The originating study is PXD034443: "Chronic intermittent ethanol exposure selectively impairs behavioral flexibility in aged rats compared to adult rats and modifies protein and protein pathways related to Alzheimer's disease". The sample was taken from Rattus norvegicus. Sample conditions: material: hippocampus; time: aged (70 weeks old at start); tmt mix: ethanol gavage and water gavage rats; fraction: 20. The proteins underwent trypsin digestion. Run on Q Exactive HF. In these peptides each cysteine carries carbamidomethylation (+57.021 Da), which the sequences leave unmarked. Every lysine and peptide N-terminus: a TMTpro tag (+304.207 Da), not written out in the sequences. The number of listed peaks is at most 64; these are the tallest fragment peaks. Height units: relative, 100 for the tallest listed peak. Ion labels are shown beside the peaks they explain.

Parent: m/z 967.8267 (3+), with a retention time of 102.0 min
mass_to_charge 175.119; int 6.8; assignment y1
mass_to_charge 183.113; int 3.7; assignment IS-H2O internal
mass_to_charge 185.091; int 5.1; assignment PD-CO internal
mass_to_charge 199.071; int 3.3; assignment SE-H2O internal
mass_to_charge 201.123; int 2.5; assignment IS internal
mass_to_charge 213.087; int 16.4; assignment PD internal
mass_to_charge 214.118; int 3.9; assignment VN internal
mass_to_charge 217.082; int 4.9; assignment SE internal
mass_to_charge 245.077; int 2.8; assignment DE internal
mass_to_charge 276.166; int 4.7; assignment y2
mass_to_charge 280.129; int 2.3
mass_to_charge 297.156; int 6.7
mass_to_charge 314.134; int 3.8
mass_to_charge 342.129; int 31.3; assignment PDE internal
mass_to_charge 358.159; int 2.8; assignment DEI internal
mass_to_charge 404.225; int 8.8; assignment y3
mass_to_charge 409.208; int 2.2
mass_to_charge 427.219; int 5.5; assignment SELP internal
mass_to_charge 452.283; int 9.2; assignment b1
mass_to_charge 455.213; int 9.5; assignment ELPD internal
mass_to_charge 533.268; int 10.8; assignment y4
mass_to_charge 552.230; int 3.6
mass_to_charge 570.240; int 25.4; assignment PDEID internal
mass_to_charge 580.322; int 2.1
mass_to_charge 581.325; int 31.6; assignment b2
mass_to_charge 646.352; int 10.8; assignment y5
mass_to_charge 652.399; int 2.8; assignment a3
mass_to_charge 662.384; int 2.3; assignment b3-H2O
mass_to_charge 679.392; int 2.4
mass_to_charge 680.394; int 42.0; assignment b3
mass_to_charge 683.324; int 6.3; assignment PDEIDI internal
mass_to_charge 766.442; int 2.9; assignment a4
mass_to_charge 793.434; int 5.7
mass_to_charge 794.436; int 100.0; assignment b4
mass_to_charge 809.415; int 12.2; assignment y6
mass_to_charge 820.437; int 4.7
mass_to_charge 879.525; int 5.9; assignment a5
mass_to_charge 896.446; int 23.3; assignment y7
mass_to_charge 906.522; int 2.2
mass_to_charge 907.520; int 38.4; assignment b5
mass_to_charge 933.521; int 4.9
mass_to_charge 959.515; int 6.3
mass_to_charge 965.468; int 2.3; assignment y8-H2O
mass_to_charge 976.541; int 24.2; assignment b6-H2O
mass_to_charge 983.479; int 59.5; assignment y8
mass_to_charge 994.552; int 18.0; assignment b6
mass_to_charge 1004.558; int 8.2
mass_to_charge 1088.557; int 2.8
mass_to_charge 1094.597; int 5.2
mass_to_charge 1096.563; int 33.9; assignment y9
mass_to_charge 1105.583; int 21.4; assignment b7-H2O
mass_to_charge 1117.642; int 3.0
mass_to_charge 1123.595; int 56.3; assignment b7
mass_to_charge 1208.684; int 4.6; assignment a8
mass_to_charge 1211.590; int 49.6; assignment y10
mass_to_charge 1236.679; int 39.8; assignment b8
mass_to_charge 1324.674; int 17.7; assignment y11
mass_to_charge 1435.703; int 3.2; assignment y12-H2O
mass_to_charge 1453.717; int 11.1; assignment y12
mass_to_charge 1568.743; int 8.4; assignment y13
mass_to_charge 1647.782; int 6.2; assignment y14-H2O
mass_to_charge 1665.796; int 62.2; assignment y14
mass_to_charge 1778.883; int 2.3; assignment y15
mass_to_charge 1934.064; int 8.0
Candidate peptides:
1. FEVNISELPDEIDISSYIEQTR	99%
Modified residues: only the fixed ones
Theoretical neutral mass: 2900.4616 Da
Precursor mass error: -1.1 ppm
Share of listed intensity explained: 92%
Bonds covered: 21 of 21
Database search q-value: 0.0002
Precursor neutral mass: 2900.458 Da